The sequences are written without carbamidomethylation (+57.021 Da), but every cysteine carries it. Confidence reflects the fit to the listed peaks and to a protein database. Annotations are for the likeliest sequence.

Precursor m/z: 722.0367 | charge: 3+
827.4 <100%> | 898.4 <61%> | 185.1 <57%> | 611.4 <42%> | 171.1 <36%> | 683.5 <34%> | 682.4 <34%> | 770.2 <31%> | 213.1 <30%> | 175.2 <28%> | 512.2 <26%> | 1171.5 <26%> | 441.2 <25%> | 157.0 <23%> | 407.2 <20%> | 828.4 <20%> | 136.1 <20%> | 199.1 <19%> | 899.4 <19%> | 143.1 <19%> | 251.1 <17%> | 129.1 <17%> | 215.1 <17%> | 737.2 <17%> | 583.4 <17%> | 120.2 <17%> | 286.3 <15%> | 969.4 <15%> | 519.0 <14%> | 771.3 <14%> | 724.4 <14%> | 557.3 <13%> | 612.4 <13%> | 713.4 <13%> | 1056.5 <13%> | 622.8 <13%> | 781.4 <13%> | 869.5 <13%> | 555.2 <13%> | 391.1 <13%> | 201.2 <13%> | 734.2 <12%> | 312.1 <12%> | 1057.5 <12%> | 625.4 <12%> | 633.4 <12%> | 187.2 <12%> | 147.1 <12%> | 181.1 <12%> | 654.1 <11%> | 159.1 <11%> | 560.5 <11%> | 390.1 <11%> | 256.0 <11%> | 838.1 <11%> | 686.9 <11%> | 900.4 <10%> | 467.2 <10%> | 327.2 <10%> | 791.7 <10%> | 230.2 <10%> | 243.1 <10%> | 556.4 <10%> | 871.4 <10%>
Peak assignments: 175.2 = y1, 407.2 = y3, 683.5 = y5, 770.2 = y6, 827.4 = y7, 898.4 = y8, 969.4 = y9, 1056.5 = y10, 1171.5 = y11, 213.1 = b2, 724.4 = b7, 185.1 = a2, 120.2 = Imm-F, 771.3 = y6 isotope, 828.4 = y7 isotope, 899.4 = y8 isotope
What it could be: {"VLPTLEAVAVDSAAGSFETMR": "99%"}
PTMs: none
Chemical formula: C94H154N24O32S
Backbone bonds with an ion: 11 of 20
Source protein: Modulator of DNA gyrase (MSMEG_4464, A0R0P9)
Position in protein: 187-207
Taxon: Mycolicibacterium smegmatis
Precursor neutral mass: 2163.088 Da
Order not shown by the fragments: V1-L2, P3-A7, V8-V10, F17-E18, T19-M20

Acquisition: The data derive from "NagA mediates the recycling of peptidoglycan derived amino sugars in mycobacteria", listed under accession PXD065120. Source species: Mycolicibacterium smegmatis. Experimental condition: material: whole cells; medium: Middlebrook 7H9; time: mid-exponential phase (OD600 0.8); genotype: nagA deletion mutant. Protein digestion was performed with trypsin. Tandem mass spectra were obtained on Orbitrap Fusion. Fragment masses are of low resolution, good to about 0.5 m/z.